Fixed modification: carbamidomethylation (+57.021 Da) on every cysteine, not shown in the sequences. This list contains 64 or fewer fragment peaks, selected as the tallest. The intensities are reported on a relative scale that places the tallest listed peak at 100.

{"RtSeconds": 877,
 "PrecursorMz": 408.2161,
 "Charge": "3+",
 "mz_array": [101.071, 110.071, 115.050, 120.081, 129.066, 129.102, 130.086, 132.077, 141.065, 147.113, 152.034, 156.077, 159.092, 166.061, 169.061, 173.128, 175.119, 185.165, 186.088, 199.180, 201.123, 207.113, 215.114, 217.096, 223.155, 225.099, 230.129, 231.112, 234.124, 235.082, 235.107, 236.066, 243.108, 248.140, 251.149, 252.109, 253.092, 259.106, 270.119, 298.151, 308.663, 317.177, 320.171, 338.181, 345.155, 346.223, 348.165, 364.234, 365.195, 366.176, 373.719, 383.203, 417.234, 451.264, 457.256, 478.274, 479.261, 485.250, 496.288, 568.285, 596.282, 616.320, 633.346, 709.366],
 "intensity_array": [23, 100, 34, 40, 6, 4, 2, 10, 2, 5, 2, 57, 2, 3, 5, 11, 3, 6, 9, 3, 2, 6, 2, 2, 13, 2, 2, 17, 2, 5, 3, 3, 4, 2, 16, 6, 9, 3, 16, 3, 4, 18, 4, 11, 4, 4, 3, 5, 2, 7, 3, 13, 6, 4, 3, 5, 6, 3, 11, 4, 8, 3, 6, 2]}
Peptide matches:
1) GGQFSLHILNH	almost certain
Modified residues: none
Chemical formula: C55H83N17O15
Intensity explained: 80%
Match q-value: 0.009
Measured neutral mass: 1221.626 Da
Cleavage: one end was not made by the enzyme
Residues whose order the peaks leave open: none
Matched peaks: 110.071 (H immonium) | 156.077 (y1) | 120.081 (F immonium) | 115.050 (b2) | 101.071 (Q immonium) | 317.177 (y5(2+)) | 270.119 (y2) | 251.149 (int LH) | 223.155 (int LH-CO) | 383.203 (y3) | 496.288 (y4) | 173.128 (int SL-CO) | 338.181 (int SLH) | 253.092 (y2-NH3) | 186.088 (int GQ) | 366.176 (y3-NH3) | 633.346 (y5) | 207.113 (int FS-CO) | 417.234 (y7(2+)) | 479.261 (y4-NH3) | 252.109 (y2-H2O) | 364.234 (int LHI) | 478.274 (y4-H2O) | 243.108 (b3) | 308.663 (y5-NH3(2+)) | 451.264 (int SLHI) | 320.171 (int SLH-H2O) | 485.250 (int FSLH) | 373.719 (y6(2+)) | 235.107 (int FS) | 616.320 (y5-NH3) | 217.096 (int FS-H2O) | 365.195 (y3-H2O) | 215.114 (a3) | 225.099 (b3-H2O) | 201.123 (int SL)

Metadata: The protein sample was treated with trypsin for digestion. MS instrument: Q Exactive.